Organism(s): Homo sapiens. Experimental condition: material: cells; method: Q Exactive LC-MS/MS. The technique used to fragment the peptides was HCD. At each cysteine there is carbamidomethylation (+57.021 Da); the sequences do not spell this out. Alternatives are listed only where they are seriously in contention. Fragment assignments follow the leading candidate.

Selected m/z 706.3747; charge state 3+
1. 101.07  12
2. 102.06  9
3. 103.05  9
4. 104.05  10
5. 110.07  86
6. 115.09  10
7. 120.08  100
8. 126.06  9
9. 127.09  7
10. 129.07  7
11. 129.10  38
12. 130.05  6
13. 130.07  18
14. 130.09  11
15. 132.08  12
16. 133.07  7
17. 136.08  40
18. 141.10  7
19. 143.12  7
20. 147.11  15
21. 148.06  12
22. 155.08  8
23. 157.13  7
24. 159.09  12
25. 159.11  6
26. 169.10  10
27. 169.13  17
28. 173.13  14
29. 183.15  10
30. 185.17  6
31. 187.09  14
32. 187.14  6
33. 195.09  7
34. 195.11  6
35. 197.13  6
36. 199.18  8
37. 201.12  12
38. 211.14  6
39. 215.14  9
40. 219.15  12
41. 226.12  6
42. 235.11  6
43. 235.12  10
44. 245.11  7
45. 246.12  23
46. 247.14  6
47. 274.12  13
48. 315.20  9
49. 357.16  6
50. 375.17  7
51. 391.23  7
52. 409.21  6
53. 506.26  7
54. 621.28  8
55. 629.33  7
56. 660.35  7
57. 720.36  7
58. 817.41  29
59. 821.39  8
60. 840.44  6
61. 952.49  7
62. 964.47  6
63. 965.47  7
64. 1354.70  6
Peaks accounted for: 147.11 is y1 +K, 506.26 is y5, 621.28 is y6 +D, 720.36 is y7 +V, 817.41 is y8 +P, 409.21 is y8^2+, 964.47 is y9 +F, 629.33 is y12^2+ +PPV, 1354.70 is y13 +P, 274.12 is b2 +SW, 375.17 is b3 +T, 129.10 is y1-H2O, 130.09 is y1-NH3, 201.12 is y2-NH3, 357.16 is b3-H2O, 246.12 is a2, 391.23 is int(PPPV), 120.08 is imm F, 159.09 is imm W, 965.47 is y9 M+1
Possible sequences:
1. SWTLFKPPPVFPVDNSSAK, 99%
Molecular formula: C101H149N23O27; Taxon: Homo sapiens; Observed mass: 2116.102 Da; Residues whose order the peaks leave open: S1-W2, L4-K6, P8-V10, N15-A18